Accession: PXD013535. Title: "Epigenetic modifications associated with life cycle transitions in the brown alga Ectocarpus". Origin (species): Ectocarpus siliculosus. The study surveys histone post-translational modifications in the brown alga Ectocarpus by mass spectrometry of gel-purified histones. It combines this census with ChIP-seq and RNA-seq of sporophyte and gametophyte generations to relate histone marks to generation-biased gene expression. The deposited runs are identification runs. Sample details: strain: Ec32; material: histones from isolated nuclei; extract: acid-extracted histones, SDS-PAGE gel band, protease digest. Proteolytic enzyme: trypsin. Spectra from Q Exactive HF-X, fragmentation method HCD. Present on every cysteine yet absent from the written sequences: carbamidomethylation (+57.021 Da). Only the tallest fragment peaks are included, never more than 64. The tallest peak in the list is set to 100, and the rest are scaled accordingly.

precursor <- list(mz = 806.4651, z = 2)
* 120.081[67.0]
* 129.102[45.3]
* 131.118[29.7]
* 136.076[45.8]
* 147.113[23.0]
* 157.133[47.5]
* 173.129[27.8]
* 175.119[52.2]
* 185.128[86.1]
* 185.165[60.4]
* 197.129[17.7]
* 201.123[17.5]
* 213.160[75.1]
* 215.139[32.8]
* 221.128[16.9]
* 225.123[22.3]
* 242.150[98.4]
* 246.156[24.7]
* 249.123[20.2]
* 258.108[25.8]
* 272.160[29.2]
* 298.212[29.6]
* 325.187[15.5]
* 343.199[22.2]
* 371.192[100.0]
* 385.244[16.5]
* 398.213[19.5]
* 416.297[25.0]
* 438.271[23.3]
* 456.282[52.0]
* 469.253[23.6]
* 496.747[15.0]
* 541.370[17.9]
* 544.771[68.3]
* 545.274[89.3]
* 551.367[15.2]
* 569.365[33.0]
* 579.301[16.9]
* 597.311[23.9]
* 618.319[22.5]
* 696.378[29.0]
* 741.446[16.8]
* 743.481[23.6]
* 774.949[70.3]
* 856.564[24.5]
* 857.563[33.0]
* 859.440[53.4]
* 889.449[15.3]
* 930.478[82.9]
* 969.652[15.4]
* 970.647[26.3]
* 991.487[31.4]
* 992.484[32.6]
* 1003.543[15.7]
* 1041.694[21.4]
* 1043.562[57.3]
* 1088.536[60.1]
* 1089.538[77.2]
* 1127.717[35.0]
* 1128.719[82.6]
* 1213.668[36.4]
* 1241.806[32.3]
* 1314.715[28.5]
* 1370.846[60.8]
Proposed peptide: ALLTGLLAYVQANHK 99%
PTMs: none; Molecular formula: C74H122N20O20; Bonds covered: 12 of 14; Protein match: C-CAP/cofactor C-like domain-containing protein (Esi_0124_0040, D7FIY2); Location: 163-177; Taxon: Ectocarpus siliculosus; Precursor neutral mass: 1610.916 Da; Order not shown by the fragments: A1-L2, N13-H14
Annotated peaks: 147.113 y1, 398.213 y3, 469.253 y4, 597.311 y5, 696.378 y6, 859.440 y7, 930.478 y8, 1043.562 y9, 1213.668 y11, 1314.715 y12, 185.128 b2, 298.212 b3, 456.282 b5, 569.365 b6, 129.102 y1-H2O, 438.271 b5-H2O, 157.133 a2, 541.370 a6, 272.160 LTG internal, 385.244 LLTG internal, 136.076 Y immonium
Probably co-isolated: IQEISALLVIDKLR, 2+, precursor 806.00. Ions: 175.119 y1, 242.150 b2, 371.192 b3, 416.297 y3, 743.481 y6, 856.564 y7, 1127.717 y10